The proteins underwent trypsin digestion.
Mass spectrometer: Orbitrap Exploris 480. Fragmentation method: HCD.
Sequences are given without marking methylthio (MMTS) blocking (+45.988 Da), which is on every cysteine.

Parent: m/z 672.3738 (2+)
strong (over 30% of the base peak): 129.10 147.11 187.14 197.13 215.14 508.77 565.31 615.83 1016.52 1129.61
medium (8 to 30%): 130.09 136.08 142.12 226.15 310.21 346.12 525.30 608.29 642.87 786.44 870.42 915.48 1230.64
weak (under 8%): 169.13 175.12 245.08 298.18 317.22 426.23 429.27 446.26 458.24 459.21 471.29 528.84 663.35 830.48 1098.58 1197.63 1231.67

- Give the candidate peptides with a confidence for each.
  ITITEDPKEAVK, 99%

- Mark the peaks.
  129.10 y1-H2O; 130.09 y1-NH3; 147.11 y1; 187.14 a2; 197.13 b2-H2O; 215.14 b2; 226.15 internal PK; 245.08 internal ED; 310.21 b3-H2O; 317.22 y3; 346.12 internal TED; 426.23 internal PKEA; 429.27 b4; 446.26 y4; 458.24 y8^2; 459.21 internal ITED; 508.77 y9^2; 525.30 internal PKEAV; 565.31 y10^2; 615.83 y11^2; 786.44 y7; 915.48 y8; 1016.52 y9; 1098.58 b10; 1129.61 y10; 1197.63 b11; 1230.64 y11

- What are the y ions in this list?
  y1, y3, y4, y7, y8, y9, y10 and y11.

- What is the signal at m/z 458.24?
  m/z 458.24 is identified as y8^2, representing the last 8 residues (EDPKEAVK), charge 2+.

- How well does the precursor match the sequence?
  That is an error of -1.0 ppm, since the calculated m/z is 672.3745.